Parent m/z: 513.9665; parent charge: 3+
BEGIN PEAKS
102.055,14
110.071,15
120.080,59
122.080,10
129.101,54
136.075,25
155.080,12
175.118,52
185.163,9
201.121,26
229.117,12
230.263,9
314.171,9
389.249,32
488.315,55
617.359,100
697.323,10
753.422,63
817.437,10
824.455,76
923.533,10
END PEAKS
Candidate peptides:
* AIRPLSDAVEVTLR - 90%
Modified residues: none
Elemental formula: C67H118N20O21
Precursor mass error: -0.2 ppm
Explained intensity: 66%
Bonds covered: 6 of 13
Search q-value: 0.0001
Source protein: Protein translocase subunit SecD (secD, Q9KTY7)
Protein positions: 167-180
Measured neutral mass: 1538.878 Da
Order taken from the database: A1-D7, T12-L13
Identified fragments:
mz,ion
102.055,Imm-E
175.118,y1
201.121,LS internal
229.117,VE internal
389.249,y3
488.315,y4
617.359,y5
753.422,b7
824.455,b8
923.533,b9

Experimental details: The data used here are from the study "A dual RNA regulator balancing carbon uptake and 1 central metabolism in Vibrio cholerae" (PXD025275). Sampled organism(s): Vibrio cholerae O1 biovar El Tor str. N16961. Co-immunoprecipitation proteomics to identify proteins binding the small protein VcdP in Vibrio cholerae. Wild-type cells carrying an empty vector control or a SPA-tagged VcdP over-expression plasmid were pulled down with anti-FLAG antibody, in three replicates each. Sample conditions: material: cell lysate immunoprecipitate; genotype: wild type with SPA-tagged vcdP over-expression plasmid; treatment: anti-FLAG pull-down; medium: LB; time: mid-log phase. Digestion of the proteins employed trypsin. Instrument: Q Exactive Plus; fragmentation: HCD.